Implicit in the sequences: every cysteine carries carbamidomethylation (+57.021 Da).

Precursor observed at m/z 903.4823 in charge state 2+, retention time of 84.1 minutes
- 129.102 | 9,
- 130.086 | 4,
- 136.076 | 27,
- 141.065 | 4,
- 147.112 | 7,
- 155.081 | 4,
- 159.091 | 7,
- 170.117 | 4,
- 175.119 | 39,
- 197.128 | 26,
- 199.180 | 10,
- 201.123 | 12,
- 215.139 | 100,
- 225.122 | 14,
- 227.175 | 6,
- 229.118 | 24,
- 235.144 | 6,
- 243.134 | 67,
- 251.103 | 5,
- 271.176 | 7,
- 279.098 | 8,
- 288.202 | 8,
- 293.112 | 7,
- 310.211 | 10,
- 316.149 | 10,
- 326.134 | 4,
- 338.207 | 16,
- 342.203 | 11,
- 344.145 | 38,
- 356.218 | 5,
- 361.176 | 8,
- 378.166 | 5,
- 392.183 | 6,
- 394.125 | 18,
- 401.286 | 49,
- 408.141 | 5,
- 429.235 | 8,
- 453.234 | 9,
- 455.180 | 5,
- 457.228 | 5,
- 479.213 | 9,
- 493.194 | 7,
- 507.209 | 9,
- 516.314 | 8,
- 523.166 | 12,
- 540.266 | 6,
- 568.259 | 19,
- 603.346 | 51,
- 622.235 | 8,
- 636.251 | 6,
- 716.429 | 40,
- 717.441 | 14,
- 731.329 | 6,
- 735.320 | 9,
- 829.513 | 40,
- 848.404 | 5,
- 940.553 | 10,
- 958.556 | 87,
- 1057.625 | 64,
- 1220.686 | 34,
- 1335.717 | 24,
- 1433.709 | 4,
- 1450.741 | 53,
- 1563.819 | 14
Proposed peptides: {"ELIDDYVELISDLIR": "99%"}
Chemical formula: C81H132N18O28 | Theoretical neutral mass: 1804.9458 Da | Error: +2.3 ppm | Share of listed intensity explained: 85% | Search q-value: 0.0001 | Organism: Escherichia coli | Order not shown by the fragments: E1-L2
Fragment annotation: immonium Y at 136.076, y1 at 175.119, internal-LI-CO at 199.180, internal-IS at 201.123, a2 at 215.139, b2-H2O at 225.122, internal-LI at 227.175, internal-ID at 229.118, b2 at 243.134, internal-DY-CO at 251.103, y2-NH3 at 271.176, internal-DY at 279.098, y2 at 288.202, internal-ISD at 316.149, b3-H2O at 338.207, internal-LID at 342.203, internal-IDD at 344.145, b3 at 356.218, internal-DYV at 378.166, internal-YVE at 392.183, internal-DDY at 394.125, y3 at 401.286, internal-LISD at 429.235, b4-H2O at 453.234, internal-LIDD at 457.228, internal-DDYV at 493.194, internal-IDDY at 507.209, y4 at 516.314, b5-H2O at 568.259, y5 at 603.346, y6 at 716.429, b6-H2O at 731.329, y7 at 829.513, b7 at 848.404, y8-H2O at 940.553, y8 at 958.556, y9 at 1057.625, y10 at 1220.686, y11 at 1335.717, y12-NH3 at 1433.709, y12 at 1450.741, y13 at 1563.819

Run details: Organism(s): Escherichia coli. Digest: trypsin. The peptide ions were fragmented by HCD; the mass spectrometer was Q Exactive.